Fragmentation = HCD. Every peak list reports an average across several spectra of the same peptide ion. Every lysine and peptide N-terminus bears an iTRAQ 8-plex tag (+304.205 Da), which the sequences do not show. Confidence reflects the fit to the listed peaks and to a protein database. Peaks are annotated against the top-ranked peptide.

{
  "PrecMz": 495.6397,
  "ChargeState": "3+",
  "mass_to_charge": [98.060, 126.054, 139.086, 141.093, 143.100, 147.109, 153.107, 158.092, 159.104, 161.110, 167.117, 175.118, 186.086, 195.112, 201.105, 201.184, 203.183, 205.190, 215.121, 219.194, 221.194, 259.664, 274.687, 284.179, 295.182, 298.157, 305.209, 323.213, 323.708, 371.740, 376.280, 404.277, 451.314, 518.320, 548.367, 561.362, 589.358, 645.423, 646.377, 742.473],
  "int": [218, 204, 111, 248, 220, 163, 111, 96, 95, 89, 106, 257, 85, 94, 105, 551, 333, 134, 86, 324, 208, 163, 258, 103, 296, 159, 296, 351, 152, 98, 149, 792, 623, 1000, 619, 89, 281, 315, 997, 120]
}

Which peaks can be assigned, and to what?
y_1 +K at 451.314, y_2 +P at 548.367, y_2^2+ at 274.687, y_3 +P at 645.423, y_3^2+ at 323.213, y_4 +P at 742.473, y_4^2+ at 371.740, b_1 +V at 404.277, b_2 +N at 518.320, b_3 +A at 589.358, b_4 +G at 646.377, a_1 at 376.280, a_3 at 561.362, internal NA-CO at 158.092, internal PP-CO at 167.117, internal NA at 186.086, internal PP at 195.112, tag ion at 305.209

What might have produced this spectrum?
VNAGPPPPK - 0.99

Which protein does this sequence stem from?
29 kDa ribonucleoprotein, chloroplastic (CP29A, Q43349), residues 172 to 180 (shared; other genes: 1).

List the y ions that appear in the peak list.
y1, y2, y3 and y4.

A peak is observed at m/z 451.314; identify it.
That's y_1 at m/z 451.314, in other words the last residue (K), charge 1+.